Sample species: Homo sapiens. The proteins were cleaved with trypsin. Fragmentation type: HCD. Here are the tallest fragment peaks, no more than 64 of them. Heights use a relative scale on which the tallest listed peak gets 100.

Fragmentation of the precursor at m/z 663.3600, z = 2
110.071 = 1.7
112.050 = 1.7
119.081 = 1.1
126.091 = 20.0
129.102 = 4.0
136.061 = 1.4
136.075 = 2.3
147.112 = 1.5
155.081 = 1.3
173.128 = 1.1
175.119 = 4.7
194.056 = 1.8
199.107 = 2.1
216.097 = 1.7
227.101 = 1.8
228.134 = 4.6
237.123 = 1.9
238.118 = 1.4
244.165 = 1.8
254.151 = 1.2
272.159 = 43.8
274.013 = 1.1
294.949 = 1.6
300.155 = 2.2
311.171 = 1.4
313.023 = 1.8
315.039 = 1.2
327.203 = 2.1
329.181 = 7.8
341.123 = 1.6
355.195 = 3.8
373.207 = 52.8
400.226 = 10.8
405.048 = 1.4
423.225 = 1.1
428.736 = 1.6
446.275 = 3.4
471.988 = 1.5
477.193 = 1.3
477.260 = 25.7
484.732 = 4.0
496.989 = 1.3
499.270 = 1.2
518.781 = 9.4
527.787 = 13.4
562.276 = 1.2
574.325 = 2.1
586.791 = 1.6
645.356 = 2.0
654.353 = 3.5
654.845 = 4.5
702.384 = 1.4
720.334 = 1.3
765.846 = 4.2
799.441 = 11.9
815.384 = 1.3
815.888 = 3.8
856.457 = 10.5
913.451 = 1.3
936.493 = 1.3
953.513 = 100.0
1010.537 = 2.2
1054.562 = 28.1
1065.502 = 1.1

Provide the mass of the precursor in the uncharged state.
Multiplying (m/z − 1.00728) by 2 gives a neutral mass of 1324.705 Da.

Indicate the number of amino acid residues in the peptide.
13 residues in total.

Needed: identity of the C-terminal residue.
Arginine [R].

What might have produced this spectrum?
[+42.0106]-TKTPGPGAQSALR, 95%

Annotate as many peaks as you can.
155.081 [internal PG]; 175.119 [y1]; 199.107 [internal TP]; 216.097 [internal QS]; 244.165 [a2]; 254.151 [b2-H2O]; 272.159 [b2]; 327.203 [internal KTP]; 355.195 [b3-H2O]; 373.207 [b3]; 400.226 [y8++]; 428.736 [y9++]; 446.275 [y4]; 477.260 [y10++]; 518.781 [y11-H2O++]; 527.787 [y11++]; 574.325 [y5]; 645.356 [y6]; 654.353 [prec-H2O++]; 654.845 [prec-NH3++]; 702.384 [y7]; 799.441 [y8]; 856.457 [y9]; 936.493 [y10-NH3]; 953.513 [y10]; 1054.562 [y11]

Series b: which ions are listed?
b2 and b3.